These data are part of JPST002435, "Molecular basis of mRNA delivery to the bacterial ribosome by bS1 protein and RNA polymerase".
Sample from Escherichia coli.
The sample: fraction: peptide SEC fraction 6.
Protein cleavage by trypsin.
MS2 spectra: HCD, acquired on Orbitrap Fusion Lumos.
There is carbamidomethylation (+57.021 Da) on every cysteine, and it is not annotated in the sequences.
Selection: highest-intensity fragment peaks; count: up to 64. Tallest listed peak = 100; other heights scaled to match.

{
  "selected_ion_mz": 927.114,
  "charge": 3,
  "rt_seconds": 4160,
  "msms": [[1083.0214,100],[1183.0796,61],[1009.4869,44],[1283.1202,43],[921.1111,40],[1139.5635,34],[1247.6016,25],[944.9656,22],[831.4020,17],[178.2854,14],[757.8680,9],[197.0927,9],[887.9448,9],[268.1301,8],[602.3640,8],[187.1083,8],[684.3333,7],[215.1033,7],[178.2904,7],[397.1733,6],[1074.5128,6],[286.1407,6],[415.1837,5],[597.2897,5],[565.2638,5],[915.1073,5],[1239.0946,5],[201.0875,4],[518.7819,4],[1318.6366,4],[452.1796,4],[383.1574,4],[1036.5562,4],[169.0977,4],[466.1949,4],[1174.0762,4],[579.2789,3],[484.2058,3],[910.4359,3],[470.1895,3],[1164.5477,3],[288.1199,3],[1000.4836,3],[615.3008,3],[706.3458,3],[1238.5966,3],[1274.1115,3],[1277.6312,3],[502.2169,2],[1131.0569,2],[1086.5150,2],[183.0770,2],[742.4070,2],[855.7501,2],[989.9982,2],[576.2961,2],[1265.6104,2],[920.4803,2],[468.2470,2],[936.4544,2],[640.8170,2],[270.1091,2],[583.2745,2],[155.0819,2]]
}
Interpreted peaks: 602.36 (y6), 1036.56 (y9 +RYD), 518.78 (y9^2+), 576.30 (y10^2+ +D), 640.82 (y11^2+ +E), 684.33 (y12^2+ +S), 757.87 (y13^2+ +F), 831.40 (y14^2+ +F), 887.94 (y15^2+ +L), 944.97 (y16^2+ +N), 1009.49 (y17^2+ +E), 1083.02 (y18^2+ +F), 1139.56 (y19^2+ +L), 1183.08 (y20^2+ +S), 1247.60 (y21^2+ +E), 1283.12 (y22^2+ +A), 855.75 (y22^3+), 1318.64 (y23^2+ +A), 215.10 (b2 +E[+14.0157]A), 286.14 (b3 +A), 415.18 (b4 +E), 502.22 (b5 +S), 615.30 (b6 +L), 1265.61 (b11), 936.45 (y16-NH3^2+), 1000.48 (y17-H2O^2+), 1074.51 (y18-NH3^2+), 1131.06 (y19-NH3^2+), 1174.08 (y20-H2O^2+), 1238.60 (y21-H2O^2+), 1239.09 (y21-NH3^2+), 1274.11 (y22-H2O^2+), 197.09 (b2-H2O), 268.13 (b3-H2O), 397.17 (b4-H2O), 484.21 (b5-H2O), 597.29 (b6-H2O), 187.11 (a2), 921.11 (precursor-H2O^3+), 183.08 (int AE-H2O), 201.09 (int AE), 270.11 (int AES-H2O), 288.12 (int AES)
Putative IDs:
1) E[+14.0157]AAESLFENLFFSEDRYDLSAVGR - 90%
PTMs: methylation on E1
Chemical formula: C124H183N31O42
Share of listed intensity explained: 87%
Residues the ladder does not order: R16-D18, L19-R24